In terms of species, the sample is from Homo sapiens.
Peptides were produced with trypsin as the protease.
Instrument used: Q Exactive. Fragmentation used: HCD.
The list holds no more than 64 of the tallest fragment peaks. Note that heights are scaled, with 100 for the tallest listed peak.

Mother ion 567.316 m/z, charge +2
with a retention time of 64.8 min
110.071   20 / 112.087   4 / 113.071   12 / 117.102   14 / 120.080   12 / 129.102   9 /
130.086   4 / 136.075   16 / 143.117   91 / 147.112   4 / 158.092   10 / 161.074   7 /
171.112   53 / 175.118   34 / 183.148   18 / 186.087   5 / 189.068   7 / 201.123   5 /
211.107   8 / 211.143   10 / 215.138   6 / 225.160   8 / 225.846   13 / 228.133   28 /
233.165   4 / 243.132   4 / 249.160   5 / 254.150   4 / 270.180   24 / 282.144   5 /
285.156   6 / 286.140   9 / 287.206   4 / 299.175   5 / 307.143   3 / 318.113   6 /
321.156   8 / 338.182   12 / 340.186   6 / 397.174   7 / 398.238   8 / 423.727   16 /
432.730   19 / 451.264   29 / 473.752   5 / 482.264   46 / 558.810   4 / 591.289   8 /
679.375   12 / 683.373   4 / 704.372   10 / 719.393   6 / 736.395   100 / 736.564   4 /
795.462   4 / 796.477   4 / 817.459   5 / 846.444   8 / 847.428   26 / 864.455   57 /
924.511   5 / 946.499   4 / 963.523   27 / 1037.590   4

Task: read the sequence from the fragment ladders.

The precursor has m/z 567.316 and charge 2+, which gives a neutral mass of 1132.617 Da.

Beginning at water plus a proton (19.018), read the y ions from the C-terminus:
y1 175.118: +156.100 = R
y2 338.182: +163.064 = Y
y3 451.264: +113.082 = L/I
y5 679.375: +228.111 = a gap that could be D + L/I, or E + V, or M + P
y6 736.395: +57.020 = G
y7 864.455: +128.060 = Q
y8 963.523: +99.068 = V
End of the y ladder to MH+: 170.10 = a gap that could be A + V, or G + L/I

Stepping through the b ions from the N-terminus, beginning from a proton (1.007):
b2 171.112: +170.105 = a gap that could be A + V, or G + L/I
b3 270.180: +99.068 = V
b4 398.238: +128.058 = Q
b? 683.373: +285.135 = a gap that could be E + R, or V + W
End of the b ladder to MH+ - H2O: 432.24 = a gap, left open

Result: (170.105 Da)VQG(228.111 Da)LYR, incomplete where a mass is shown. Leu and Ile weigh the same, so both are written L.

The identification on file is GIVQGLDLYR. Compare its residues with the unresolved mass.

GI accounts for the 170.105 gap (calc. 170.106).
LD accounts for the 228.111 gap (calc. 228.111).
Calculated mass 1132.624 Da; observed 1132.617 Da.

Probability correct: 0.99
Fragment annotation:
  175.118 y1
  338.182 y2
  451.264 y3
  679.375 y5
  736.395 y6
  864.455 y7
  432.730 y7^2+
  963.523 y8
  482.264 y8^2+
  171.112 b2
  270.180 b3
  398.238 b4
  683.373 b7
  158.092 y1-NH3
  321.156 y2-NH3
  846.444 y7-H2O
  847.428 y7-NH3
  423.727 y7-H2O^2+
  946.499 y8-NH3
  473.752 y8-NH3^2+
  143.117 a2
  186.087 int. QG
  228.133 int. VQ
  285.156 int. VQG
  286.140 int. GLD
  112.087 immonium R-NH3
  136.075 immonium Y